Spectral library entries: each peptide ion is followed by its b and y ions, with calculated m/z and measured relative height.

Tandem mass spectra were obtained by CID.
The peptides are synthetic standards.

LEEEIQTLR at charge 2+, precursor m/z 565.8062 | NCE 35
175.119	3	y1
243.134	29	b2
259.158	2	y4 2+
288.203	7	y2
372.177	9	b3
389.251	29	y3
444.743	5	y7 2+
501.219	15	b4
509.264	4	y8 2+
517.309	40	y4
614.303	16	b5
630.393	21	y5
742.362	12	b6
759.436	23	y6
843.409	4	b7
888.479	100	y7
956.494	6	b8
1017.521	4	y8

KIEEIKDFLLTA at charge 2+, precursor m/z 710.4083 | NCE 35
242.186	4	b2
304.187	4	y3
371.229	4	b3
428.742	1	b7 2+
500.271	6	b4
502.277	2	b8 2+
525.297	6	y9 2+
558.819	5	b9 2+
564.339	4	y5
589.819	1	y10 2+
613.356	42	b5
615.361	40	b10 2+
646.361	6	y11 2+
665.884	100	b11 2+
679.366	18	y6
741.451	6	b6
807.461	9	y7
856.477	9	b7
920.545	6	y8
1003.546	5	b8
1049.588	3	y9
1116.630	15	b9
1178.630	10	y10
1229.714	11	b10
1291.714	8	y11

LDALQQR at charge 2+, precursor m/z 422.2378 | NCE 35
175.119	7	y1
229.118	46	b2
272.664	2	y4 2+
300.155	30	b3
303.178	26	y2
308.182	8	y5 2+
365.696	2	y6 2+
413.239	90	b4
431.236	67	y3
541.298	8	b5
544.320	31	y4
615.357	100	y5
669.357	4	b6
730.384	19	y6

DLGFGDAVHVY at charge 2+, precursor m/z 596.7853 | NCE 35
182.081	2	y1
229.118	17	b2
281.150	4	y2
286.140	22	b3
352.174	1	y6 2+
380.685	3	y7 2+
418.208	27	y3
433.208	30	b4
454.219	9	y8 2+
456.714	5	b9 2+
482.730	21	y9 2+
490.230	9	b5
506.248	12	b10 2+
517.277	17	y4
539.272	24	y10 2+
588.314	39	y5
605.257	6	b6
676.294	11	b7
703.341	12	y6
760.362	100	y7
775.362	25	b8
907.431	19	y8
912.421	6	b9
964.452	63	y9
1011.489	7	b10

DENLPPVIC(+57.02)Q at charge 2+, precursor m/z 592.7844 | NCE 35
245.077	5	b2
307.107	10	y2
359.120	13	b3
420.191	74	y3
472.204	46	b4
519.260	26	y4
569.257	15	b5
616.312	5	y5
713.365	90	y6
765.378	100	b7
878.462	13	b8
940.492	5	y8
1038.492	23	b9

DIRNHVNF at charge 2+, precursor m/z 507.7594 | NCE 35
166.086	11	y1
229.118	4	b2
258.632	2	y4 2+
280.129	18	y2
318.664	10	b5 2+
368.198	26	b6 2+
379.198	4	y3
385.219	6	b3
393.704	5	y6 2+
425.220	86	b7 2+
450.246	100	y7 2+
499.262	71	b4
516.257	2	y4
630.299	10	y5
636.321	28	b5
735.390	60	b6
786.401	4	y6
849.433	9	b7

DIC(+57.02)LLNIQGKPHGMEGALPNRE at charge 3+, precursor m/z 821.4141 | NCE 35
389.149	21	b3
502.233	15	b4
515.257	23	y4
605.785	5	y11 2+
615.317	9	b5
628.341	8	y5
654.312	25	y12 2+
695.369	10	b12 2+
699.378	4	y6
718.359	8	y13 2+
723.880	5	b13 2+
729.360	6	b6
746.870	46	y14 2+
756.400	22	y7
789.400	6	b14 2+
810.899	6	y15 2+
842.444	15	b7
853.921	10	b15 2+
867.441	31	y16 2+
882.432	3	b16 2+
885.442	11	y8
917.951	5	b17 2+
924.463	100	y17 2+
970.503	2	b8
974.493	9	b18 2+
981.005	85	y18 2+
1016.483	6	y9
1027.524	2	b9
1037.547	43	y19 2+
1073.504	21	y10
1117.562	40	y20 2+
1155.619	1	b10
1210.563	3	y11
1307.616	21	y12
1446.752	1	b13
1492.733	1	y14

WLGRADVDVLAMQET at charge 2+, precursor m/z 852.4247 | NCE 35
300.171	1	b2
377.167	11	y3
399.716	2	b7 2+
506.764	2	b9 2+
508.207	19	y4
513.293	4	b4
563.306	6	b10 2+
579.244	17	y5
584.330	6	b5
598.825	18	b11 2+
664.345	14	b12 2+
674.332	12	y12 2+
692.328	39	y6
699.357	11	b6
702.843	5	y13 2+
728.374	32	b13 2+
759.385	4	y14 2+
791.397	11	y7
792.896	88	b14 2+
798.426	33	b7
906.424	10	y8
913.453	18	b8
1005.492	4	y9
1012.521	74	b9
1125.605	100	b10
1191.556	1	y11
1196.642	77	b11
1327.683	54	b12
1404.679	7	y13
1455.741	13	b13

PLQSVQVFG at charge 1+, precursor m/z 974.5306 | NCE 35
339.203	17	b3
426.235	5	b4
450.235	2	y4
525.303	15	b5
549.303	3	y5
636.335	5	y6
653.362	34	b6
752.430	91	b7
764.394	4	y7
877.478	1	y8
899.499	100	b8